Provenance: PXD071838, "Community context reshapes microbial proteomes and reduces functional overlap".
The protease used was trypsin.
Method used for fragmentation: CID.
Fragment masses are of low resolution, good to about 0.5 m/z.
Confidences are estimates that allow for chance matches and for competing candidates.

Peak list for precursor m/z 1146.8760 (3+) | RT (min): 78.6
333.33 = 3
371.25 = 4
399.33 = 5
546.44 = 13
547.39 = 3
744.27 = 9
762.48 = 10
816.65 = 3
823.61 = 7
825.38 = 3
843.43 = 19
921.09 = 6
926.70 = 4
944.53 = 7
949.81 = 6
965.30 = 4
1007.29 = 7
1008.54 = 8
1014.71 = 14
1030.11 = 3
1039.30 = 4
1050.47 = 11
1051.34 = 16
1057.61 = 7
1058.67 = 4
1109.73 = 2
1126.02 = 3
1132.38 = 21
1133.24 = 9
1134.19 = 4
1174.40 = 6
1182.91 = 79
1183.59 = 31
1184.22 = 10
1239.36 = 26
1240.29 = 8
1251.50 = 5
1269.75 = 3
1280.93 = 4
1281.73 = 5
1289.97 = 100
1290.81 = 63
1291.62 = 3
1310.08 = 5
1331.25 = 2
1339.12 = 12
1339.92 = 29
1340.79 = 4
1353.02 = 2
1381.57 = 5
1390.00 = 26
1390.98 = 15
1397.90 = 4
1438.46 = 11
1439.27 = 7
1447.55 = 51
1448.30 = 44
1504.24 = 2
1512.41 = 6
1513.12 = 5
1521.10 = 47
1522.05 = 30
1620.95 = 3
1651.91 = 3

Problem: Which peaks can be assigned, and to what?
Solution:
- 333.33: y3
- 823.61: y7
- 1269.75: y11
- 1397.90: y12
- 949.81: y16 2+
- 1007.29: y17 2+
- 1050.47: y18 2+
- 1132.38: y19 2+
- 1182.91: y20 2+
- 1239.36: y21 2+
- 1289.97: y22 2+
- 1339.12: y23 2+
- 1390.00: y24 2+
- 1447.55: y25 2+
- 1521.10: y26 2+
- 1620.95: y28 2+
- 399.33: b4
- 546.44: b5
- 762.48: b7
- 1280.93: y22-H2O 2+
- 744.27: b7-H2O
- 843.43: b8-H2O
- 944.53: b9-H2O
- 1057.61: b10-H2O

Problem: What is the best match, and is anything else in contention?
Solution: [Gln->pyro-Glu]-QSTVFDTVTITYSDFTHDKDTDDLYTLSVK (prob. 99%)

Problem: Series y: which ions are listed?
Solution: y3, y7, y11, y12, y16, y17, y18, y19, y20, y21, y22, y23, y24, y25, y26 and y28.

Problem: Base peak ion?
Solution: The ion observed at m/z 1289.97 is y22 2+. It represents the last 22 residues (TITYSDFTHDKDTDDLYTLSVK), charge 2+.

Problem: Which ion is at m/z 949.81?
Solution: The identity of the m/z 949.81 peak is y16 2+: the last 16 residues (FTHDKDTDDLYTLSVK), charge 2+.